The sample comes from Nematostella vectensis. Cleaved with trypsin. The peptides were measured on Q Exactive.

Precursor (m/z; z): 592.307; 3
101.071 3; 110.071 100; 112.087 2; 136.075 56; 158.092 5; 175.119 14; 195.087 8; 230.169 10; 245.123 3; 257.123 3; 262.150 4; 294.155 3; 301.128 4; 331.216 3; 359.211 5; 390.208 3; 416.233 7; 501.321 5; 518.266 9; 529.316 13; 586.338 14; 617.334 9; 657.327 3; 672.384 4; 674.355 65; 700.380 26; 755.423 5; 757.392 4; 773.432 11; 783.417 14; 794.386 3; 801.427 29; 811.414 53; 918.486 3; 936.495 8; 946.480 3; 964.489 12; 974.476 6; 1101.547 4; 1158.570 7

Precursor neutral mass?
The calculation (m/z − 1.00728) × 3 returns 1773.899 Da.

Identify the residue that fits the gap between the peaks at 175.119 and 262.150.
The gap is 87.031, which matches serine (S), residue mass 87.032.

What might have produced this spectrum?
(tmt)-EGLGNTYHGVQQSR 99%

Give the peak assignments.
101.071 [imm Q] | 110.071 [imm H] | 112.087 [imm R-NH3] | 136.075 [imm Y] | 158.092 [y1-NH3] | 175.119 [y1] | 195.087 [int HG] | 230.169 [cleaved tag] | 245.123 [y2-NH3] | 257.123 [int QQ] | 262.150 [y2] | 294.155 [int HGV] | 301.128 [int YH] | 331.216 [a1] | 359.211 [b1] | 390.208 [y3] | 416.233 [b2] | 501.321 [a3] | 518.266 [y4] | 529.316 [b3] | 586.338 [b4] | 617.334 [y5] | 657.327 [y6-NH3] | 672.384 [a5] | 674.355 [y6] | 700.380 [b5] | 773.432 [a6] | 783.417 [b6-H2O] | 794.386 [y7-NH3] | 801.427 [b6] | 811.414 [y7] | 936.495 [a7] | 946.480 [b7-H2O] | 964.489 [b7] | 974.476 [y8] | 1101.547 [b8] | 1158.570 [b9]

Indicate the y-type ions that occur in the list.
y1, y2, y3, y4, y5, y6, y7 and y8.